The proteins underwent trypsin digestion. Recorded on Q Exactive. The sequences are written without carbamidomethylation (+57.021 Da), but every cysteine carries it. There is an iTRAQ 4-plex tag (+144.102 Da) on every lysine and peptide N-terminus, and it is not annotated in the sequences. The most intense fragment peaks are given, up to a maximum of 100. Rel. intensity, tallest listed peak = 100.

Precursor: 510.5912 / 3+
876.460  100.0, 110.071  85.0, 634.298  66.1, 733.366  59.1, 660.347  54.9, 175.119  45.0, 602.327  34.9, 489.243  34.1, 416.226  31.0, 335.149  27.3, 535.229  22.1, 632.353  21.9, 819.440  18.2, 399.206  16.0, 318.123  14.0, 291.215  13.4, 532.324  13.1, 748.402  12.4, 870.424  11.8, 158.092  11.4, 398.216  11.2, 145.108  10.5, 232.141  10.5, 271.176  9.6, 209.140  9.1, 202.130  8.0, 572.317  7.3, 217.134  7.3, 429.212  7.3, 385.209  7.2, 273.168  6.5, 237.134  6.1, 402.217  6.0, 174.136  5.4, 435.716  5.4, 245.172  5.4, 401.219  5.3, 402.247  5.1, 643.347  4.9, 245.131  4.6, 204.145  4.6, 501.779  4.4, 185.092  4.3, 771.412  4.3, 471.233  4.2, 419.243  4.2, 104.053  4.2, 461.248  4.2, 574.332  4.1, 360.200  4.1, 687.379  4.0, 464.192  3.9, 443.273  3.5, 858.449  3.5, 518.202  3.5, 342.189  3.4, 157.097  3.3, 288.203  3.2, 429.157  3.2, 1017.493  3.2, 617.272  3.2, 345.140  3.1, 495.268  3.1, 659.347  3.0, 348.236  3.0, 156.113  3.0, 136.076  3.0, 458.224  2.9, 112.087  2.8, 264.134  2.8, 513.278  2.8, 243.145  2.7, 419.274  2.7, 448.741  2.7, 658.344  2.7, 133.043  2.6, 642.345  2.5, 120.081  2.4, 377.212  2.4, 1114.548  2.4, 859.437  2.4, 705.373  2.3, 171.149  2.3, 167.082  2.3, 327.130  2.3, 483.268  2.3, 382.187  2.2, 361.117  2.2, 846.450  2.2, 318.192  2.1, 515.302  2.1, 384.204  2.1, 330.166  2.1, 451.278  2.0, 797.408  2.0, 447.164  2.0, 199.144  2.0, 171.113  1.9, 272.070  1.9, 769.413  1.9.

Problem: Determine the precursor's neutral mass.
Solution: Using (m/z − 1.00728) × 3, the mass is 1528.752 Da.

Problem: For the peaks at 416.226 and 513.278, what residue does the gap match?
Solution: The gap is 97.052, which matches proline (P), residue mass 97.053.

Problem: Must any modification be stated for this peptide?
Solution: No modifications to list.

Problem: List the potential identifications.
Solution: SPSPFHVVAECR (near certain)

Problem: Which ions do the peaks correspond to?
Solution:
mz,ion
175.119,y1
335.149,y2
464.192,y3
535.229,y4
634.298,y5
733.366,y6
870.424,y7
435.716,y7 2+
1017.493,y8
1114.548,y9
232.141,b1
416.226,b3
513.278,b4
660.347,b5
797.408,b6
399.206,b6 2+
448.741,b7 2+
158.092,y1-NH3
318.123,y2-NH3
447.164,y3-NH3
518.202,y4-NH3
617.272,y5-NH3
398.216,b3-H2O
495.268,b4-H2O
204.145,a1
632.353,a5
769.413,a6
157.097,internal PS-CO
167.082,internal PS-H2O
171.113,internal VA
171.149,internal VV-CO
185.092,internal PS
199.144,internal VV
209.140,internal HV-CO
237.134,internal HV
361.117,internal AEC
382.187,internal PFH
384.204,internal FHV
429.212,internal PSPF
483.268,internal FHVV
110.071,imm. H
112.087,imm. R-NH3
120.081,imm. F
133.043,imm. C(cam)
145.108,whole tag

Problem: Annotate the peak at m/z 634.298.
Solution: m/z 634.298 represents y5, namely the last 5 residues (VAECR), charge 1+.

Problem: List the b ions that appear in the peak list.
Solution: b1, b3, b4, b5, b6 and b7.

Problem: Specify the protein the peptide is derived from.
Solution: Aspartyl aminopeptidase (Dnpep, Q9Z2W0), residues 26 to 37; number of other genes with the same peptide: 1.